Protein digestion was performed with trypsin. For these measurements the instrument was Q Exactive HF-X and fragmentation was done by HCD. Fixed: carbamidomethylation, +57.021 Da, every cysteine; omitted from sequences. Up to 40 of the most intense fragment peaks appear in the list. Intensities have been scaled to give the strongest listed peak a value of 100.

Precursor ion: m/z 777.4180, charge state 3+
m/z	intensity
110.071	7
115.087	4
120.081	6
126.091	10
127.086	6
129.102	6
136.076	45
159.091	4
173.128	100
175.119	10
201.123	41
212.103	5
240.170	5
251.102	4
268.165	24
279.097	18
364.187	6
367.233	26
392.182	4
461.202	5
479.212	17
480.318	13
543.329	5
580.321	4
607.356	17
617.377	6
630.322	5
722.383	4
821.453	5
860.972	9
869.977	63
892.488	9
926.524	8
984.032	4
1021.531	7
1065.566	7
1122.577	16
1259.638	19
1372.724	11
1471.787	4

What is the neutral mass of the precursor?
Subtract 1.00728 from the m/z and multiply the result by 3: 2329.232 Da.

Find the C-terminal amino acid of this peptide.
Residue: arginine (R).

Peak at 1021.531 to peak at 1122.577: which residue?
Gap: 101.046 | Match: threonine (T) | Residue mass: 101.048

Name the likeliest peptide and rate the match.
1) SIYDIPK[Acetyl]VIHTEGLDAYVVR | 0.99

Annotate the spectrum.
110.071 -> imm. H, 126.091 -> imm. K(ac)-NH3, 136.076 -> imm. Y, 173.128 -> a2, 175.119 -> y1, 201.123 -> b2, 240.170 -> int PK[Acetyl]-CO, 251.102 -> int YD-CO, 268.165 -> int PK[Acetyl], 279.097 -> int YD, 364.187 -> b3, 367.233 -> int PK[Acetyl]V, 392.182 -> int IYD, 461.202 -> b4-H2O, 479.212 -> b4, 480.318 -> int IPK[Acetyl]V, 607.356 -> y5, 617.377 -> int PK[Acetyl]VIH, 630.322 -> y11 2+, 722.383 -> y6, 821.453 -> y14 2+, 860.972 -> y15-H2O 2+, 869.977 -> y15 2+, 892.488 -> y8, 926.524 -> y16 2+, 984.032 -> y17 2+, 1021.531 -> y9, 1065.566 -> y18 2+, 1122.577 -> y10, 1259.638 -> y11, 1372.724 -> y12, 1471.787 -> y13

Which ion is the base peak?
At m/z 173.128: a2, corresponding to the first 2 residues (SI), charge 1+, minus CO.